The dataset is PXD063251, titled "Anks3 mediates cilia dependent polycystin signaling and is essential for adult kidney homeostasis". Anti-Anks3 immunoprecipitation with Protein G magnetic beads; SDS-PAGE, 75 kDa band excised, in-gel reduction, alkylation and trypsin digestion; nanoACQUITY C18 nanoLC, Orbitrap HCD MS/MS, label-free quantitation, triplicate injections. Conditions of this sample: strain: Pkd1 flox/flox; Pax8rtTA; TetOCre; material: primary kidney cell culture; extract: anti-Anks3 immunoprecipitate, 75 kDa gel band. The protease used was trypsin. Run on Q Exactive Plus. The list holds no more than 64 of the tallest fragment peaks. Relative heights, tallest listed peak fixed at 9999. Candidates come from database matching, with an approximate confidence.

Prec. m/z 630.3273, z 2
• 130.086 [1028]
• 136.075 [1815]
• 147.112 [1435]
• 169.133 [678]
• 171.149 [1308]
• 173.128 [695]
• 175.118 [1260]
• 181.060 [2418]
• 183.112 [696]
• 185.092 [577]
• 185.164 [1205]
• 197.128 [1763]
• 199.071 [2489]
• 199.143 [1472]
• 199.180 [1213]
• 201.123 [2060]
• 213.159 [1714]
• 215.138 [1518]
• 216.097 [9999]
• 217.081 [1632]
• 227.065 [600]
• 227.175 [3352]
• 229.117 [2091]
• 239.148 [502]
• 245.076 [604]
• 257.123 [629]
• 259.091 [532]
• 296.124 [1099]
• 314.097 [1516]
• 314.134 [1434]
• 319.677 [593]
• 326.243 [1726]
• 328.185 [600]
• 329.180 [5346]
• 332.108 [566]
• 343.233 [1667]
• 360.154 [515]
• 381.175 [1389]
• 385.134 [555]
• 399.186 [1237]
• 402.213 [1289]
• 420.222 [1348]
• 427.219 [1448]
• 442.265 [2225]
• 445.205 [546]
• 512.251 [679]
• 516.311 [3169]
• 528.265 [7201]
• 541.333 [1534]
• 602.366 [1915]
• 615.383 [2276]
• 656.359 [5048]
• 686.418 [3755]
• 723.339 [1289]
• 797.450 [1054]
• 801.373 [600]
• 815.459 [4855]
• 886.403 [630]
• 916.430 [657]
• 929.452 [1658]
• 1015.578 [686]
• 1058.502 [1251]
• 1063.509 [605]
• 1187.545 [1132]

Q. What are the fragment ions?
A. 147.112 y(1) | 516.311 y(5) | 615.383 y(6) | 686.418 y(7) | 815.459 y(8) | 1015.578 y(10) | 245.076 b(2) | 332.108 b(3) | 130.086 y(1)-NH3 | 442.265 y(4)-NH3 | 797.450 y(8)-H2O | 227.065 b(2)-H2O | 314.097 b(3)-H2O | 217.081 a(2) | 257.123 int. GAQ

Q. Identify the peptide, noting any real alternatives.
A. EDSIEAVGAQLK (prob. 0.99)

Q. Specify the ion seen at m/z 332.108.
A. m/z 332.108 corresponds to b(3), i.e. the first 3 residues (EDS), charge 1+.

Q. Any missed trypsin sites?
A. No site was missed.

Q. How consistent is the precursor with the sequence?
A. The m/z should be 630.3275 in theory, so the error is -0.4 ppm.